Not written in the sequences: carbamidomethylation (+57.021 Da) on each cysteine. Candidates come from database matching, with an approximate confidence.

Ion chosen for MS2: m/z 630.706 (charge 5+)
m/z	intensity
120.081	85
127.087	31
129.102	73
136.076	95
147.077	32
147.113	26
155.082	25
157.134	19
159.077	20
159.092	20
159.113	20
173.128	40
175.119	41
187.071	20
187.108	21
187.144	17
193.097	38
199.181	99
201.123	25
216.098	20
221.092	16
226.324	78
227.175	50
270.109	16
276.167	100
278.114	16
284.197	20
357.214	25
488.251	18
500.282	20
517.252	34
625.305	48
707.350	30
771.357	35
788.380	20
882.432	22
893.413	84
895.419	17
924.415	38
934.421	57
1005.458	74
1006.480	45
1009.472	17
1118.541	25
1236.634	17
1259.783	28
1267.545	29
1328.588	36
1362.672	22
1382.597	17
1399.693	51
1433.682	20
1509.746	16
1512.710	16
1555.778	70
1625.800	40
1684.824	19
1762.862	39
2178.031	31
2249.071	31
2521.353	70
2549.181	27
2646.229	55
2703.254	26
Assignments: 276.167 y2; 199.181 a2; 136.076 imm. Y; 120.081 imm. F; 2646.229 y24; 227.175 b2; 625.305 y5; 175.119 y1; 1625.800 y14; 1762.862 y15; 924.415 y8; 2249.071 y20; 2178.031 y19; 2549.181 y23; 2703.254 y25; 284.197 b3; 488.251 y4; 278.114 int(GYG); 270.109 int(PGD)
Ranking:
* LLGYGPGDQASEAQHGFLLRDPSDHPDTR - 0.99
Mods: none
Cleavages seen: 14 of 28
Protein: UMP-CMP kinase 2, mitochondrial (Cmpk2, D3ZC63)
Measured neutral mass: 3148.494 Da
Stretches of unproven order: G7-Q9, S11-Q14, G16-D21, P22-D24, P26-D27
Further peaks fit a co-eluting peptide: HGKELGGESNFGDALLDAGESMKR [z=4] - 707.350 y6; 893.413 y8; 1009.472 b10; 1328.588 b13; 1362.672 y13; 1509.746 y14; 1512.710 b15

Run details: In terms of species, the sample is from Rattus norvegicus. Cleaved with trypsin. Data acquired on Orbitrap Exploris 480.